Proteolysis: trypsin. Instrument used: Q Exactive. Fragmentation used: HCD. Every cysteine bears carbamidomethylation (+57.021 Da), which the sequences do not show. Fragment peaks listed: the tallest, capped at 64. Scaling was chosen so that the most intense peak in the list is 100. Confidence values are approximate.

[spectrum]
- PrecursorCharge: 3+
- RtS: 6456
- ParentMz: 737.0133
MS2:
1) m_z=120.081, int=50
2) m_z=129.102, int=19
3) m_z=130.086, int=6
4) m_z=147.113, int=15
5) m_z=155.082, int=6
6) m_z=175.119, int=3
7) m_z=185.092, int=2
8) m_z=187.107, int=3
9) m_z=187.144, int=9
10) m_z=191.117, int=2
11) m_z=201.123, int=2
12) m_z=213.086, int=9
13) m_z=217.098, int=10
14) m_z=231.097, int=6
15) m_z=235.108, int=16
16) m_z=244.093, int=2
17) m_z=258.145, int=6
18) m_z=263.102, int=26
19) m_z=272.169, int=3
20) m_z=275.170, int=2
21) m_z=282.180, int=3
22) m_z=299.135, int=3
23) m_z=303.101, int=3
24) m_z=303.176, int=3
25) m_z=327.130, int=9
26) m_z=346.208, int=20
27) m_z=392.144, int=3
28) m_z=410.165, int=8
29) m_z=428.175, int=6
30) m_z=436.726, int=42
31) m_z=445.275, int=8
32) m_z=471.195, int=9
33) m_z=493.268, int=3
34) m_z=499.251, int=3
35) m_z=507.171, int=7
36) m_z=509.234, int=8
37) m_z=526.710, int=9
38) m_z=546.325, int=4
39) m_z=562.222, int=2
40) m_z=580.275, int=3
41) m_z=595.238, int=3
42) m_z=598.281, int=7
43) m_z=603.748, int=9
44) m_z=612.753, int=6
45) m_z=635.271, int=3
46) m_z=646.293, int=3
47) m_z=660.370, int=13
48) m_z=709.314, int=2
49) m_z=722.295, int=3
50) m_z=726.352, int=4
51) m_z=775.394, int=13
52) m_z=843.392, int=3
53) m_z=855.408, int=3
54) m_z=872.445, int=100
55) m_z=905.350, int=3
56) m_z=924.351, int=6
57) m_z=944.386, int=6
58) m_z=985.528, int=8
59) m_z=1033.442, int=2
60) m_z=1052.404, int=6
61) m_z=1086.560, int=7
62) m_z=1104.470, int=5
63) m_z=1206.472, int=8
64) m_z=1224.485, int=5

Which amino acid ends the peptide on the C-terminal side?
Lysine, K.

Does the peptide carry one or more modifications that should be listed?
No modification to report.

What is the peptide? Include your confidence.
* FDEDKSSDQATLPDNTVAQK (0.99)

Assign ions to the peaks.
120.081 F immonium
129.102 y1-H2O
130.086 y1-NH3
147.113 y1
185.092 int PD-CO
201.123 int TV
213.086 int PD
235.108 a2
244.093 int DQ
258.145 y2-NH3
263.102 b2
275.170 y2
327.130 int PDN
346.208 y3
392.144 b3
428.175 int PDNT
436.726 y8^2
445.275 y4
493.268 y9^2
507.171 b4
526.710 b9^2
546.325 y5
562.222 b10^2
598.281 int PDNTVA
603.748 b11-H2O^2
612.753 b11^2
635.271 b5
660.370 y6
709.314 b13-NH3^2
722.295 b6
775.394 y7
855.408 y8-NH3
872.445 y8
924.351 b8
985.528 y9
1052.404 b9
1206.472 b11-H2O
1224.485 b11

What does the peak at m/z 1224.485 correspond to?
Identity of m/z 1224.485: b11 - the first 11 residues (FDEDKSSDQAT), charge 1+.